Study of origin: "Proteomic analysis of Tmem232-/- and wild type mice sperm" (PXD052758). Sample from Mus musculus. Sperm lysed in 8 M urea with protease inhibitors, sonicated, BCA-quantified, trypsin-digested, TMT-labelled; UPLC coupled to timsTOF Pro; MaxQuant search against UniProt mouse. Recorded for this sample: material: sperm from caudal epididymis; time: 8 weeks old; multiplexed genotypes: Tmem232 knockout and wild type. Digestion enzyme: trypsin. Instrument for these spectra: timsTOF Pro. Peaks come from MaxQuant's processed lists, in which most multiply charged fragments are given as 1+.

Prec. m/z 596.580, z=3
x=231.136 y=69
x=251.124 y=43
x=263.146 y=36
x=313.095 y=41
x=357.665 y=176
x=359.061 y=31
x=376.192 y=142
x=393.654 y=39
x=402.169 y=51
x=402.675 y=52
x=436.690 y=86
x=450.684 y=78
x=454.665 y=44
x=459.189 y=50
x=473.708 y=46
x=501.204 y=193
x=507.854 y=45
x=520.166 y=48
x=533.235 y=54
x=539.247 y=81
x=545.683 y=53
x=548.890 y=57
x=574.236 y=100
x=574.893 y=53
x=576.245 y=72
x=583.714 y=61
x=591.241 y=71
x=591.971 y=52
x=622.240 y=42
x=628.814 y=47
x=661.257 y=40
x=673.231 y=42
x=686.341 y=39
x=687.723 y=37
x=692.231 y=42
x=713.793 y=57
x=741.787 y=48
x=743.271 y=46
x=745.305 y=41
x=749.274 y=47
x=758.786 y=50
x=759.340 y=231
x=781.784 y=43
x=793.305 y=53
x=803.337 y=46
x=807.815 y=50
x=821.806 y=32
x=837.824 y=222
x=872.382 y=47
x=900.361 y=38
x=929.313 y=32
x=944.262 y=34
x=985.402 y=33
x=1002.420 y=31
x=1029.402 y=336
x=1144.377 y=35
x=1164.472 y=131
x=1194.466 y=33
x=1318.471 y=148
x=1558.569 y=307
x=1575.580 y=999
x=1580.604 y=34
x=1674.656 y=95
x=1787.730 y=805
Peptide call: LVAWYDNEYGYSNR with a calcium ion in place of two protons (+37.947 Da) (unlocalised)
Probability: 90%
Protein's organism: Mus musculus; Observed mass: 1786.718 Da
Peak labels: 1575.580 -> y12; 1787.730 -> prec; 1029.402 -> b8; 1558.569 -> y12-NH3; 759.340 -> y6; 837.824 -> y13(2+); 1318.471 -> y10; 376.192 -> y3; 1674.656 -> y13; 539.247 -> y4; 900.361 -> b7; 985.402 -> y8-NH3; 1002.420 -> y8